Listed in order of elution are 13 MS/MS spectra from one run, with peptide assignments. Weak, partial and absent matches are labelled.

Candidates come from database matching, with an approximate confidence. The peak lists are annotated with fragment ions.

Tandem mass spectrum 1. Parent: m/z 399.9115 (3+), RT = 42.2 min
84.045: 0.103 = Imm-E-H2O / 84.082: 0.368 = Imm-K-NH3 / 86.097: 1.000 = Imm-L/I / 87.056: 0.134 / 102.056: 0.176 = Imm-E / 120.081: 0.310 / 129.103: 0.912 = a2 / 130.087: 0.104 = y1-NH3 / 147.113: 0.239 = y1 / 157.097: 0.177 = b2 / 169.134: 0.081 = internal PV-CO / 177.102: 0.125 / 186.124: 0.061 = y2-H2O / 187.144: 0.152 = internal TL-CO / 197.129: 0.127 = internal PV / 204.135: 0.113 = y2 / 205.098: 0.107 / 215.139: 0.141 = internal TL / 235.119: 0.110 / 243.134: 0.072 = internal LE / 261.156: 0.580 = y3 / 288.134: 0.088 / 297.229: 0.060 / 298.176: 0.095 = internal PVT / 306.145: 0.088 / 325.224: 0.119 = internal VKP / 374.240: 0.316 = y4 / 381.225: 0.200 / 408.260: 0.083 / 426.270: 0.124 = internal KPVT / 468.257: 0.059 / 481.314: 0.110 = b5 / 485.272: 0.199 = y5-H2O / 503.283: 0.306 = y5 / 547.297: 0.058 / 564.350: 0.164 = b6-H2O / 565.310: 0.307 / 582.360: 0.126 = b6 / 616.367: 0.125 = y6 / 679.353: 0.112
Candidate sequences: {"GVKPVTLELGGK": "firm, 99%"}
Backbone bonds with an ion: 8 of 11
Residues whose order the peaks leave open: G1-V2, K3-V5

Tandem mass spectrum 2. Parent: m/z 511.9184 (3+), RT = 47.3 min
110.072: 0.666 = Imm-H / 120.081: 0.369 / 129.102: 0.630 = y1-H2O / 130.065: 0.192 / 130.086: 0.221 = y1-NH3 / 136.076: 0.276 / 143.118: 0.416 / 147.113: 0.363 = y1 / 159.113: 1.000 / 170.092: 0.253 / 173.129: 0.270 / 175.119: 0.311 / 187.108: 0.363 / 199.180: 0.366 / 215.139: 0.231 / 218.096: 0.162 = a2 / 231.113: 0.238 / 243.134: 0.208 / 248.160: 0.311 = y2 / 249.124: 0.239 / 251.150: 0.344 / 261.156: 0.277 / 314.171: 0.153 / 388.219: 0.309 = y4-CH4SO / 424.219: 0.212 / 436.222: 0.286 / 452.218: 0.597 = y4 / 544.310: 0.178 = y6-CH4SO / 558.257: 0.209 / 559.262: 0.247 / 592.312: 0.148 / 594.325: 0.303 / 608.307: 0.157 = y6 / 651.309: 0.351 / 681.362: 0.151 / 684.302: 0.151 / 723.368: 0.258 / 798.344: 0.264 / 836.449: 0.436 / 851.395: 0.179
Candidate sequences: {"NMLHITDTGVGM(ox)TK": "fair, 65%", "NM(ox)LHITDTGVGMTK": "speculative, 25%"}
Probable co-eluting peptide: SVIEAVYNK (2+, m/z 511.78): b2 187.108, y2 261.156, y3 424.219, y5 594.325, y6 723.368, y7 836.449

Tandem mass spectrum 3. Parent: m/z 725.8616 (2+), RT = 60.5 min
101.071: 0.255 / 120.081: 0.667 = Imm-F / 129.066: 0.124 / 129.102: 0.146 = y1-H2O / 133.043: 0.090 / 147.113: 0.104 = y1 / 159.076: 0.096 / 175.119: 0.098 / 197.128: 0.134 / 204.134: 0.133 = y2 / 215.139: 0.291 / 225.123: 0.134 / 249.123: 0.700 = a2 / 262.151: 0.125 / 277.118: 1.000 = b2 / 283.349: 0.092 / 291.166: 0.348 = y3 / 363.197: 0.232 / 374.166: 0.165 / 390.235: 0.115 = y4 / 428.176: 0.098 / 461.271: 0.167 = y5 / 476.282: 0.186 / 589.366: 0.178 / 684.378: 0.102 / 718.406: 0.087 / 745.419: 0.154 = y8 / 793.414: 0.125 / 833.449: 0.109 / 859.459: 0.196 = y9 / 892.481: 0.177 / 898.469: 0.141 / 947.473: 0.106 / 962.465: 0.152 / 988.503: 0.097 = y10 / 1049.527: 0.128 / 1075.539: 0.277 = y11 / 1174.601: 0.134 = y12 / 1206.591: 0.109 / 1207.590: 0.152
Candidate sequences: {"FEVSENGNLAVSGK": "firm, 99%"}
Backbone bonds with an ion: 10 of 13
Residues whose order the peaks leave open: F1-E2, G7-L9

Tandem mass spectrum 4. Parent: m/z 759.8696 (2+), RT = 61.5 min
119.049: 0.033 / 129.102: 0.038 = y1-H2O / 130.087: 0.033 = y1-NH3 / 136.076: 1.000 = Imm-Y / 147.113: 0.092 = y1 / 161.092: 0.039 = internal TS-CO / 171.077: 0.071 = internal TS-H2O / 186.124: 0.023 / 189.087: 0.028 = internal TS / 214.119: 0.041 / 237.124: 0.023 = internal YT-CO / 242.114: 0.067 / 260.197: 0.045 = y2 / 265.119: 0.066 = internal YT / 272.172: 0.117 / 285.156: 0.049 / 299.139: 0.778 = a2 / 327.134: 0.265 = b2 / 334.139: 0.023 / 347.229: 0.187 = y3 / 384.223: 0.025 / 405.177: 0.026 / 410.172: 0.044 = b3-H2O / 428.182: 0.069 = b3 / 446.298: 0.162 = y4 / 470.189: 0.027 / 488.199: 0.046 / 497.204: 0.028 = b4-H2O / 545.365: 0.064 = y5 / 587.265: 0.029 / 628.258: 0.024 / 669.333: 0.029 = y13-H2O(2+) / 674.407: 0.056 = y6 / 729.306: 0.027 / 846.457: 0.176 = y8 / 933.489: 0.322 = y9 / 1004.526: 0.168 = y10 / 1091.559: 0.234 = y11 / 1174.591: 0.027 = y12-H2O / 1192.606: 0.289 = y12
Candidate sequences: {"YYTSASGDEVVSLK": "firm, 99%"}
Backbone bonds with an ion: 11 of 13
Residues whose order the peaks leave open: G7-D8

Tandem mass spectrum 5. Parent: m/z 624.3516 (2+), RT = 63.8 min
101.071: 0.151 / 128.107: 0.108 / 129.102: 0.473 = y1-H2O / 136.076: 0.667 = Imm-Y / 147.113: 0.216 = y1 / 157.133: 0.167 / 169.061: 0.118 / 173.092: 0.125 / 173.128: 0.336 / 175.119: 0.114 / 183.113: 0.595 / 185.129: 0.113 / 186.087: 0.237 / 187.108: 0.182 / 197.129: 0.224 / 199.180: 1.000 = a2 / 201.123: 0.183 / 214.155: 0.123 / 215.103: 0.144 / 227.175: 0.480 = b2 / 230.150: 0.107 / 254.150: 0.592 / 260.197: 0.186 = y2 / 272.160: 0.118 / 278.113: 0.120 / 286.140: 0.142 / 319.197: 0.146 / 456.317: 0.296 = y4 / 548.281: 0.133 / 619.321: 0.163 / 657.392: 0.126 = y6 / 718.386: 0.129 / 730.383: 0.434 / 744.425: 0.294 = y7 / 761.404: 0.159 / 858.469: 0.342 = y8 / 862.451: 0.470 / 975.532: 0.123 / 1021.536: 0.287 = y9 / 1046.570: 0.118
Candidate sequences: {"LLYNSSNPVLK": "firm, 99%"}
Backbone bonds with an ion: 7 of 10
Residues whose order the peaks leave open: S6-N7, P8-V9

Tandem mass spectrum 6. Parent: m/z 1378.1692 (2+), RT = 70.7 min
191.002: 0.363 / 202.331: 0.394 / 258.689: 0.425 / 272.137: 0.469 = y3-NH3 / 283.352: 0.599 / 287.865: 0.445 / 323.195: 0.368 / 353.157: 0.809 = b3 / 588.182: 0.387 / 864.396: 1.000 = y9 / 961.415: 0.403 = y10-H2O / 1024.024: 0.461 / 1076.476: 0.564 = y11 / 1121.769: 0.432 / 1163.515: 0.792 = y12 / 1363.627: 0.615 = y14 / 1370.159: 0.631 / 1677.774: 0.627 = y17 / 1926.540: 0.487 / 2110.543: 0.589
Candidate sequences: {"TNHIGHTGFLNTVTVSPDGSLC(cam)ASGGR": "tentative, 60%", "another sequence or form": "tentative, 40%"}

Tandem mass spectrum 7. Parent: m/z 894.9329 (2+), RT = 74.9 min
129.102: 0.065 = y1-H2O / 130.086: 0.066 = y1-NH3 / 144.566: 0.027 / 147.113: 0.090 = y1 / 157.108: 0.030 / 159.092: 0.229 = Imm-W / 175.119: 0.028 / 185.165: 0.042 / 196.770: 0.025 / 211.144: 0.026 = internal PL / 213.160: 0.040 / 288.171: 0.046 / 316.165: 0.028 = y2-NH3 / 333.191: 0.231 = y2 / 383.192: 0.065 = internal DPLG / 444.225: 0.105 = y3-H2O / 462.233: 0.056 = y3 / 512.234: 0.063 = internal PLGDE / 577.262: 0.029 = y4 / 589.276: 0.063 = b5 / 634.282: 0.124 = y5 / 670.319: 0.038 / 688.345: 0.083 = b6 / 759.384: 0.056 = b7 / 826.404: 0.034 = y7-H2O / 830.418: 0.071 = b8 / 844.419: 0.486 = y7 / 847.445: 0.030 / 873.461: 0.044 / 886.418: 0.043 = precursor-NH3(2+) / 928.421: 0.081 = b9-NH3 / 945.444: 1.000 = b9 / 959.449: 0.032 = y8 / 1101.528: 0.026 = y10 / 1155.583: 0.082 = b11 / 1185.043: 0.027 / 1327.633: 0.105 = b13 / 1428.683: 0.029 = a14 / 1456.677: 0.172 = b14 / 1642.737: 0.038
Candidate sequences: {"RMATEVAADPLGDEWK": "firm, 99%"}
Backbone bonds with an ion: 10 of 15
Residues whose order the peaks leave open: R1-E5, P10-L11

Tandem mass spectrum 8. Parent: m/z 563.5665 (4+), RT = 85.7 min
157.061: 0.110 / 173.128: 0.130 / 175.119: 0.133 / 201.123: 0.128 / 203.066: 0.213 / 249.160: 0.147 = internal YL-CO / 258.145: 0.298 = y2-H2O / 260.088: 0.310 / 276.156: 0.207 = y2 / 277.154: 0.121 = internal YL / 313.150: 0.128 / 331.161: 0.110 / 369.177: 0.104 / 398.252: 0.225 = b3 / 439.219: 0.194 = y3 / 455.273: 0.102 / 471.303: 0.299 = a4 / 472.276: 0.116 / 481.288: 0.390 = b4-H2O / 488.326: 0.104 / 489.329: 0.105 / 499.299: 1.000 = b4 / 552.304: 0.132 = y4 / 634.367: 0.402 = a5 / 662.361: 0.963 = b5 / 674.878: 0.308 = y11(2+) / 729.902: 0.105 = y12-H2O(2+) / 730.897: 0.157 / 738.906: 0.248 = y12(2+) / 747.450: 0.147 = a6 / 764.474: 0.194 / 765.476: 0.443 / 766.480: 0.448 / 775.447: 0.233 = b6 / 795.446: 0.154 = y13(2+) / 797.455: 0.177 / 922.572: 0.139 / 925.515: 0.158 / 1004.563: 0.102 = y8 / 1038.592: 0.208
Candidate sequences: {"RIQTYLQSTRPIIELYEK": "firm, 99%"}
Backbone bonds with an ion: 9 of 17
Residues whose order the peaks leave open: R1-Q3, S8-R10, P11-E14, E17-K18

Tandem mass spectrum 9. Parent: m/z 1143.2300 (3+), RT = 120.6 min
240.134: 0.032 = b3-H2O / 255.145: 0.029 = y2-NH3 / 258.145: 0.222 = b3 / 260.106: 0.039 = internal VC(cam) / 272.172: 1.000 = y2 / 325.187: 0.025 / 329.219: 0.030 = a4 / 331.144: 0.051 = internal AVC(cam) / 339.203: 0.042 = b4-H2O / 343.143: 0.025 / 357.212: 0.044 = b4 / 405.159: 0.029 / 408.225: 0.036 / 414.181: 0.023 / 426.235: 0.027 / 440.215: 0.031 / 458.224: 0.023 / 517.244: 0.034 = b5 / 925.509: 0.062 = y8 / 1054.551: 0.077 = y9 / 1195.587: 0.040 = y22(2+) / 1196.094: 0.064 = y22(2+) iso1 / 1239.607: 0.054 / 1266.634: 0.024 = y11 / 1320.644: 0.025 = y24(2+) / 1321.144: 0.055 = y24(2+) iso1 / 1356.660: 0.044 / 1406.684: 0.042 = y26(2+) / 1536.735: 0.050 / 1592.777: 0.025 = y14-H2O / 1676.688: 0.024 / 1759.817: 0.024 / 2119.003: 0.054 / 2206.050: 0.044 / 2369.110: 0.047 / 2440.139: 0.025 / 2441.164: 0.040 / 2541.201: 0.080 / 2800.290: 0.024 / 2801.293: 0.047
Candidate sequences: {"SVAVC(cam)VTAYSPLGSGDRPWASPDEPSLLQDPR": "good, 90%"}
Backbone bonds with an ion: 10 of 31
Residues whose order the peaks leave open: S1-A3, T7-A8, Y9-S10, P11-S21, P22-D23, P25-D30, P31-R32

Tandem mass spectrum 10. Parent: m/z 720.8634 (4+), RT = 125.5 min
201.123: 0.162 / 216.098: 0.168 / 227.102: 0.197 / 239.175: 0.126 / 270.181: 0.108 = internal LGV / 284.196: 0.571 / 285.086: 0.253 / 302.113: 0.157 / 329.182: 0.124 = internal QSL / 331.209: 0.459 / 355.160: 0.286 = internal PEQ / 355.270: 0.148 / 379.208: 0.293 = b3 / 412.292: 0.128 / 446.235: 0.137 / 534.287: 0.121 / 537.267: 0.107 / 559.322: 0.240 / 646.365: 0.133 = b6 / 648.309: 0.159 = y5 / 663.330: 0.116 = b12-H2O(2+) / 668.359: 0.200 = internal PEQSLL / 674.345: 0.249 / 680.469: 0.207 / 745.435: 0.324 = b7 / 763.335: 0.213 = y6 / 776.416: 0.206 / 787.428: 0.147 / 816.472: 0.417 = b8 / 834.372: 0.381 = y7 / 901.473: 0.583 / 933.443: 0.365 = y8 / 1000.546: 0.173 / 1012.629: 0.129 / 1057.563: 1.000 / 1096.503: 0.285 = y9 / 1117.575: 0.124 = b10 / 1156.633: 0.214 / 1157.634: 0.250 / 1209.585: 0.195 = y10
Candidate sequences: {"LQHPLGVAWDPEQSLLYVADSYNHK": "good, 90%"}
Backbone bonds with an ion: 11 of 24
Residues whose order the peaks leave open: L1-H3, P4-G6, W9-D10, P11-L15, S21-K25

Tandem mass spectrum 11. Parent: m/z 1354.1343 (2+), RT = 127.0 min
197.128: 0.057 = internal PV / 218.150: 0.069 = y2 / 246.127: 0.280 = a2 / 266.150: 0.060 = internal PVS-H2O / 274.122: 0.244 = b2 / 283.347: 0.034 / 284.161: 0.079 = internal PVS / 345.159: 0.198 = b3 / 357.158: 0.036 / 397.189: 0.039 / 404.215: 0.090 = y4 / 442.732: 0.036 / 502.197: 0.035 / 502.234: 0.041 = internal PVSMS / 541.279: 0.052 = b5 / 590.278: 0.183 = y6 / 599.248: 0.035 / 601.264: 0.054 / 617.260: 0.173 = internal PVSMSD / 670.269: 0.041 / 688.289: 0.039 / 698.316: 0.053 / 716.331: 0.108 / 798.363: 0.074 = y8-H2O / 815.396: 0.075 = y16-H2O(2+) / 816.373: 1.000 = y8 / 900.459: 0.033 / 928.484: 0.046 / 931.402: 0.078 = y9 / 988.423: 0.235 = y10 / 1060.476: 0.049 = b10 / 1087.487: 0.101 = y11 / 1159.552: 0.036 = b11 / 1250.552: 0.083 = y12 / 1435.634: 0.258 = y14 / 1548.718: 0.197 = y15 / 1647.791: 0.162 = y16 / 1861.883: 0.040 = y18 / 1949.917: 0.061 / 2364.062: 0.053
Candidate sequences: {"C(cam)IAPVSMSDVVLGQYVGDPEGEGEAK": "firm, 99%"}
Backbone bonds with an ion: 15 of 25
Residues whose order the peaks leave open: C1-I2, P4-V5, S6-S8, D9-V10, G13-Q14, P19-E20, G21-E22, G23-E24, A25-K26

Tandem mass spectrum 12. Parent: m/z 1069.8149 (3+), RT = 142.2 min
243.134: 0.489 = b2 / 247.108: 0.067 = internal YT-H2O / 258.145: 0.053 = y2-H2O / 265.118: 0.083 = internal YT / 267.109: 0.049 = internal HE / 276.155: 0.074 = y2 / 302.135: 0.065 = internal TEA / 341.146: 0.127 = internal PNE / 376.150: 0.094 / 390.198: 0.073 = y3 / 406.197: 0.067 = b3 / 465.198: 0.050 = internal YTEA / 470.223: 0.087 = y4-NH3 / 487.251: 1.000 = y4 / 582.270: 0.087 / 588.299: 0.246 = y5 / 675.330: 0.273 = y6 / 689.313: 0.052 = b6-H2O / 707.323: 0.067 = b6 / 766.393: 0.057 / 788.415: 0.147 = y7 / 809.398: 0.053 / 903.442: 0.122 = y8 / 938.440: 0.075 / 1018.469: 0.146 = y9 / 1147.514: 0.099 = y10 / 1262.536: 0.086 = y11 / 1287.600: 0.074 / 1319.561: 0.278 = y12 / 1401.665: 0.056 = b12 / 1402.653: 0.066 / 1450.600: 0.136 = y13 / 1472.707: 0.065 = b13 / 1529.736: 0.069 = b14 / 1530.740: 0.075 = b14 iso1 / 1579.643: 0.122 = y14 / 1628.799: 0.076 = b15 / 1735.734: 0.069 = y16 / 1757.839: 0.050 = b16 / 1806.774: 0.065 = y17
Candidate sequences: {"LEYTEALAMLHEAGVEMGDEDDLSTPNEK": "firm, 99%"}
Backbone bonds with an ion: 19 of 28
Residues whose order the peaks leave open: L1-E2, T4-A6, L7-E12, E28-K29

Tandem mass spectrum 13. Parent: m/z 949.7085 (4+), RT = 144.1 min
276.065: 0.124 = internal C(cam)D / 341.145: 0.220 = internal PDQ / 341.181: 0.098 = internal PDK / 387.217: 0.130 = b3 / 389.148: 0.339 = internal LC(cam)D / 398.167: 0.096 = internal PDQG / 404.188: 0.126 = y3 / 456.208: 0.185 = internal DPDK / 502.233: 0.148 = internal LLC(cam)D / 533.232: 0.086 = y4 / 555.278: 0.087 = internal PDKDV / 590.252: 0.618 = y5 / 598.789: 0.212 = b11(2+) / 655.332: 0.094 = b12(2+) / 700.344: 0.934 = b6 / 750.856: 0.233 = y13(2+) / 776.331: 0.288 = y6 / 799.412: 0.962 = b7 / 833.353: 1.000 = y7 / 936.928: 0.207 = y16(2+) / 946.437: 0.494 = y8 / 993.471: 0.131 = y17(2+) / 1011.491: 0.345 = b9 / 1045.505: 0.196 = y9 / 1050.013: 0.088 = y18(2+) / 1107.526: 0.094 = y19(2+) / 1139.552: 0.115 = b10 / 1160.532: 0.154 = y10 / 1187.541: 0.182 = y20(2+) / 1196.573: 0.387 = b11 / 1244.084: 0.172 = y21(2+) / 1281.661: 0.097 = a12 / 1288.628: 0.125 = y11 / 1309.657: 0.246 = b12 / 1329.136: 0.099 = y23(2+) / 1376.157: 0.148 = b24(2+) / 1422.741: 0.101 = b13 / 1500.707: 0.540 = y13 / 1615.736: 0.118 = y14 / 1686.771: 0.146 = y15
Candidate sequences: {"VMRPTDVPDQGLLC(cam)DLLWADPDKDVLGWGENDR": "firm, 99%"}
Backbone bonds with an ion: 24 of 32
Residues whose order the peaks leave open: V1-R3, P4-D6, P8-D9, P21-D22, N31-R33

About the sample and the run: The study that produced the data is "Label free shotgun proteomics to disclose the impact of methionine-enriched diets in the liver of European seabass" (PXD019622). Sample organism: Dicentrarchus labrax. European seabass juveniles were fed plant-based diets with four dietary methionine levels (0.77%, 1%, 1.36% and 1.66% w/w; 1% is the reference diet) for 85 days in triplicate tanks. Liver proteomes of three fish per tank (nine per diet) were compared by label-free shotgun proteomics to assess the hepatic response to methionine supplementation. Experimental condition: material: liver; time: 85 days of feeding. Protease for the digest: trypsin. The spectra were recorded on Q Exactive.